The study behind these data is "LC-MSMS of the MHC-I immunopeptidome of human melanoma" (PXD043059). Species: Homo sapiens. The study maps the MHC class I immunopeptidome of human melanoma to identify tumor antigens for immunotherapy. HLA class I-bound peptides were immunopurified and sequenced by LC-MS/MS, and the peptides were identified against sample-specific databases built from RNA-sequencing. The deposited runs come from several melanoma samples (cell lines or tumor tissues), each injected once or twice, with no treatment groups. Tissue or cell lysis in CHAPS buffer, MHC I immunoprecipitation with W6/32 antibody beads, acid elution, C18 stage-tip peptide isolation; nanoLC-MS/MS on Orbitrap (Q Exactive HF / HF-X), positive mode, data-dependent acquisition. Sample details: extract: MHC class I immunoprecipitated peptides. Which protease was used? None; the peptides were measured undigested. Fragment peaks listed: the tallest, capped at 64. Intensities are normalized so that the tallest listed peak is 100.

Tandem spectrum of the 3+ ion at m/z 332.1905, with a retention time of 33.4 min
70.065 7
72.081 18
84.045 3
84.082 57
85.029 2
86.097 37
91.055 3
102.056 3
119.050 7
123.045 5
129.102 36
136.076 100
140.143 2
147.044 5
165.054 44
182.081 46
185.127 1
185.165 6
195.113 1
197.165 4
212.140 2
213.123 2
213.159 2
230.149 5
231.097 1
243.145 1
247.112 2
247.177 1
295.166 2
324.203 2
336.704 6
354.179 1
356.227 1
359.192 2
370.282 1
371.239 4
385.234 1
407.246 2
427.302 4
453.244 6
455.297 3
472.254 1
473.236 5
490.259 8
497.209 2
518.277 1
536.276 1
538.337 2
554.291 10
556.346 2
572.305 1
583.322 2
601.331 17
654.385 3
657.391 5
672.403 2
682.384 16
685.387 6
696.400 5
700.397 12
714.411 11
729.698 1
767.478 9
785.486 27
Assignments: {"182.08": "y1 +Y", "295.17": "y2 +L", "230.15": "b2 +KT", "359.19": "b3 +E", "473.24": "b5 +GG", "601.33": "b6 +K", "700.40": "b7 +V", "407.25": "b8++ +L", "212.14": "b2-H2O", "213.12": "b2-NH3", "583.32": "b6-H2O", "682.38": "b7-H2O", "672.40": "a7", "185.17": "internal VL-CO", "213.16": "internal VL", "231.10": "internal TE", "243.15": "internal GGK", "72.08": "immonium V", "84.05": "immonium E-H2O", "84.08": "immonium K-NH3", "86.10": "immonium L/I", "102.06": "immonium E", "136.08": "immonium Y"}
Rank 1: KTEGGKVLY
Confidence: 99%
Mods: none
Chemical formula: C45H75N11O14
Error: +0.2 ppm
Intensity explained: 58%
Bond coverage: 6 of 8
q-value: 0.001
From protein: M-phase phosphoprotein 8 (MPHOSPH8, Q99549)
Order not fixed by the main ion series: K1-T2